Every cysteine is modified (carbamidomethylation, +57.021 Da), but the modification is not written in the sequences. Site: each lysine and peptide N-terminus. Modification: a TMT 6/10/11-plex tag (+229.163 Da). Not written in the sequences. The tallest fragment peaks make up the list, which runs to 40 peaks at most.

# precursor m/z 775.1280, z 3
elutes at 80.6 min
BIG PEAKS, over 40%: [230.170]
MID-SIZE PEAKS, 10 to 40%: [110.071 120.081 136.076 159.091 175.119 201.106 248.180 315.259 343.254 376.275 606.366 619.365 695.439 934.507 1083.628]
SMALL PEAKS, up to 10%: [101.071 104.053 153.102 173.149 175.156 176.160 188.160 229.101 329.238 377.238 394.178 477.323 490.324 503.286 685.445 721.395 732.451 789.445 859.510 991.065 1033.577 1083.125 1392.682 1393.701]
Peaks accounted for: y1 = 376.28, y2 = 477.32, y3 = 606.37, y4 = 721.40, y8++ = 695.44, y13++ = 991.07, b1 = 343.25, b2 = 490.32, b3 = 619.37, b4 = 732.45, b6 = 934.51, b7 = 1033.58, b11++ = 859.51, a1 = 315.26, int VLKD = 685.45, F immonium = 120.08, tag ion = 230.17
Sequence: LFEISDVVLKDETK, 0.99
Mods: only the fixed ones
Formula: C98[13C]12H182N19[15N]3O31
Calculated monoisotopic mass: 2322.3655 Da
Precursor mass error: -1.4 ppm
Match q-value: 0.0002
Protein: Elongation factor 1-beta (FARSB, I3KYT1)

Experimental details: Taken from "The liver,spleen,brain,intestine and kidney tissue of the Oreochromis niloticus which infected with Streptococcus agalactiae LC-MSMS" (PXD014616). The biological material was derived from Oreochromis niloticus niloticus. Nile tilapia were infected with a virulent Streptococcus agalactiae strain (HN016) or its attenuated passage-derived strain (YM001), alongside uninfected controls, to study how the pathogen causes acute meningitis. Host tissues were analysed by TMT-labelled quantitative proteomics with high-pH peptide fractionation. Experimental condition: fraction: 10. The protease here was trypsin. Spectra from Q Exactive, fragmentation method HCD.